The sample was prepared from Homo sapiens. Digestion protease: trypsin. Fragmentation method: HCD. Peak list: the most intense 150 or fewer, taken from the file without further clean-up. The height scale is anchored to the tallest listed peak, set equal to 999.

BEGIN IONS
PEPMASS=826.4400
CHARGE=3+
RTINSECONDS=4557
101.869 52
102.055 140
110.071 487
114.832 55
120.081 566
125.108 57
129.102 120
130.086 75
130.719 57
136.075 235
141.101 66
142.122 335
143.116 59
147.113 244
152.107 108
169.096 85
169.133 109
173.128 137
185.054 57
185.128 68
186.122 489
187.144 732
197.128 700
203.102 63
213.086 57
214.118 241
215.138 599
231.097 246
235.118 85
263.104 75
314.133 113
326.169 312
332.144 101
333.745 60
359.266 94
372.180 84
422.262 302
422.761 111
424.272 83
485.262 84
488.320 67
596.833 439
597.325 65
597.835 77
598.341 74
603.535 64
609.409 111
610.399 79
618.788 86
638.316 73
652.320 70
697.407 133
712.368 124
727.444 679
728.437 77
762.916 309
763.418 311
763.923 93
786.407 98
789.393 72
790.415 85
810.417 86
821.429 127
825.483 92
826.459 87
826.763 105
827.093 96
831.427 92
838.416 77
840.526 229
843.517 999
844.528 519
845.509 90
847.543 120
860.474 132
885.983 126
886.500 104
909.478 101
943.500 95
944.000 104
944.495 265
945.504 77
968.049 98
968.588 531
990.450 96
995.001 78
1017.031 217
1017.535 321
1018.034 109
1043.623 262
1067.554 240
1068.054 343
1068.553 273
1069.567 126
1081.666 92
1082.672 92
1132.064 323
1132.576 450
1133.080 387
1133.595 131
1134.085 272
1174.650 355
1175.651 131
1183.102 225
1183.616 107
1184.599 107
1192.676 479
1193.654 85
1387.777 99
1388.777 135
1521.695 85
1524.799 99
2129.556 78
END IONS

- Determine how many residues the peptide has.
  21 amino acid residues.

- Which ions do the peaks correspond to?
  147.113 → y1
359.266 → y3
609.409 → y5
843.517 → y7
422.262 → y7^2
1043.623 → y9
1174.650 → y10
1387.777 → y12
762.916 → y13^2
885.983 → y15^2
943.500 → y16^2
1017.031 → y17^2
1067.554 → y18^2
1132.064 → y19^2
215.138 → b2
652.320 → b11^2
1521.695 → b13
129.102 → y1-H2O
130.086 → y1-NH3
197.128 → b2-H2O
326.169 → b3-H2O
187.144 → a2
314.133 → int TET-H2O
332.144 → int TET
485.262 → int IPHH
598.341 → int PHHII
697.407 → int PHHIIV
102.055 → imm. E
110.071 → imm. H
120.081 → imm. F
422.761 → y7^2 M+1
763.418 → y13^2 M+1
763.923 → y13^2 M+2
944.000 → y16^2 M+1
1017.535 → y17^2 M+1
1018.034 → y17^2 M+2
1068.054 → y18^2 M+1
1068.553 → y18^2 M+2
1132.576 → y19^2 M+1
1133.080 → y19^2 M+2
1175.651 → y10 M+1
1388.777 → y12 M+1

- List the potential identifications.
  LTETFDFVHNVMSIPHHIIVK (confidence 99%)

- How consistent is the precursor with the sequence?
  Calculated m/z 826.4385 implies an error of +1.8 ppm.

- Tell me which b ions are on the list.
  b2, b11 and b13.